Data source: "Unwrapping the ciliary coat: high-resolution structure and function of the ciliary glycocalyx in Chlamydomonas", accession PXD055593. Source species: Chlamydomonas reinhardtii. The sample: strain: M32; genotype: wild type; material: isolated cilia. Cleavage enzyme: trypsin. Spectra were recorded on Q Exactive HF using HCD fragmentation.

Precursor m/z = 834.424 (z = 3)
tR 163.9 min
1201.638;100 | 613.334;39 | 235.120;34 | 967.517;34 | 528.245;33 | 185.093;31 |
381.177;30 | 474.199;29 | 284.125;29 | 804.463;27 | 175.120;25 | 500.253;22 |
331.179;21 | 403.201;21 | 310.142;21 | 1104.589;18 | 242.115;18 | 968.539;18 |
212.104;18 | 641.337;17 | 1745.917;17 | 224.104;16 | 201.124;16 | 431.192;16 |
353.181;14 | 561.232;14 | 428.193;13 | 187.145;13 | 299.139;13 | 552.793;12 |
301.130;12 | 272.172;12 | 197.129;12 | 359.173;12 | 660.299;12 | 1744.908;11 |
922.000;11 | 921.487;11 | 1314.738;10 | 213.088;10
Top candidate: SPGGFDVPPDAFLPHYSLASLGTR
Certainty: very strong
PTMs: none | Molecular formula: C115H169N29O34 | Calculated mass: 2500.2387 Da | Explained intensity: 80% | Bonds covered: 12 of 23 | Protein: PhoD-like phosphatase domain-containing protein (CHLRE_01g045150v5, A0A2K3E7N7) | Protein positions: 8-31 | Protein's organism: Chlamydomonas reinhardtii | Precursor neutral mass: 2500.250 Da | Order not shown by the fragments: S1-P2, F5-D6, P9-F12, S17-T23
Fragment assignments: 175.120 = y1+, 185.093 = b2+, 197.129 = int VP, 201.124 = int SL, 212.104 = int PGG, 213.088 = int PD, 224.104 = b3-H2O+, 235.120 = int PH, 242.115 = b3+, 284.125 = int PDA, 299.139 = b4+, 301.130 = int HY, 310.142 = int PPD, 359.173 = int PGGF, 381.177 = int PPDA, 428.193 = b5-H2O+, 431.192 = int PDAF, 474.199 = int PGGFD, 528.245 = int PPDAF, 552.793 = y10++, 561.232 = b6+, 641.337 = int PPDAFL, 660.299 = b7+, 804.463 = y8+, 921.487 = y17++, 967.517 = y9+, 1104.589 = y10+, 1201.638 = y11+, 1314.738 = y12+, 1744.908 = y16+, 1745.917 = y16+ 13C